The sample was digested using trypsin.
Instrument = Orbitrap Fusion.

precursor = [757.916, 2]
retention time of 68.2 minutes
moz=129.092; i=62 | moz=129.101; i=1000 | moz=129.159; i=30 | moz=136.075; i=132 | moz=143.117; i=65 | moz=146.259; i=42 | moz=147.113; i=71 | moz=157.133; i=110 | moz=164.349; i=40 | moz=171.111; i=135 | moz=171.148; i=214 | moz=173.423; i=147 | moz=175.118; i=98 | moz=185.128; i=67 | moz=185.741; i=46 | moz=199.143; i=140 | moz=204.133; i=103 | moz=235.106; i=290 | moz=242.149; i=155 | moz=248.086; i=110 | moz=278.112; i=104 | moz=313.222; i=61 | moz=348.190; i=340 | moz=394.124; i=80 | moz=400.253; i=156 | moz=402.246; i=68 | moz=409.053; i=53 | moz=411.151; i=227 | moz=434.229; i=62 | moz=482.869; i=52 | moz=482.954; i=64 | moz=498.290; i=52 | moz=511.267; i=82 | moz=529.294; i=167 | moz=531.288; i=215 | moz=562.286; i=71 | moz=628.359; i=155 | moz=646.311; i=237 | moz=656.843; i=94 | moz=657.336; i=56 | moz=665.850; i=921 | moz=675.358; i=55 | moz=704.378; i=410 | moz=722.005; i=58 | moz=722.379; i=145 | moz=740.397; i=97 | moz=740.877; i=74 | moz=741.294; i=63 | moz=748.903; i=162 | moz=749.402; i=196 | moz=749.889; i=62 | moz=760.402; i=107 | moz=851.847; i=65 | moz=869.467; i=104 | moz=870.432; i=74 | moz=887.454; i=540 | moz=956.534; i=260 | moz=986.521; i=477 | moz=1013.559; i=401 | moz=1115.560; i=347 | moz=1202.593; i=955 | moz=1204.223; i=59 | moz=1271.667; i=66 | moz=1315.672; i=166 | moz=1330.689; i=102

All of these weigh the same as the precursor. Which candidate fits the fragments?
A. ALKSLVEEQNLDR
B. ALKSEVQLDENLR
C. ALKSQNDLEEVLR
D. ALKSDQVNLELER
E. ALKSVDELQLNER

Answer: B

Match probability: 99%
Interpreted peaks:
175.118: y1
402.246: y3
531.288: y4
646.311: y5
887.454: y7
986.521: y8
1115.560: y9
1202.593: y10
1330.689: y11
665.850: y11^2+
185.128: b2
313.222: b3
400.253: b4
529.294: b5
628.359: b6
870.432: y7-NH3
656.843: y11-H2O^2+
657.336: y11-NH3^2+
157.133: a2
748.903: parent-H2O^2+
749.402: parent-NH3^2+
242.149: internal QL